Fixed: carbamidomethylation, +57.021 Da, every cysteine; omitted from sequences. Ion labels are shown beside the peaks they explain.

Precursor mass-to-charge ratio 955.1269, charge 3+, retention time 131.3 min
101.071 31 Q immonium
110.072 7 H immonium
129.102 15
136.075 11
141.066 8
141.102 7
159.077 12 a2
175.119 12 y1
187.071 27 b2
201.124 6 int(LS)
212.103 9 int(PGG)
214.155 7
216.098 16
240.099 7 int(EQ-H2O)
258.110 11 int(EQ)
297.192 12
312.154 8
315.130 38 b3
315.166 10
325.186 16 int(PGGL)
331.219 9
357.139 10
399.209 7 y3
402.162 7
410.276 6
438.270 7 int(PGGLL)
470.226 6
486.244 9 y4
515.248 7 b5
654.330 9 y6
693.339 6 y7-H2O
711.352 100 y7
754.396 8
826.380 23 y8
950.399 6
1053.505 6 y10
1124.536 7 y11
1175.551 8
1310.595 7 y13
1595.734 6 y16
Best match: GEQLSPGGLLCGVGVEGEAVQN[+0.9840]GPASHSR 0.90
PTMs: deamidation on N22; Elemental formula: C118H191N37O44S; Calculated mass: 2862.3566 Da; Explained intensity: 70%; Bonds covered: 13 of 28; Protein: Raftlin (RFTN1, Q14699); Residues the ladder does not order: G1-E2, L4-S5, P6-V13, G14-E16, G17-E18, V20-Q21, P24-A25, H27-S28

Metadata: The sample analysed here came from Homo sapiens. The proteins were cleaved with trypsin. These are HCD spectra.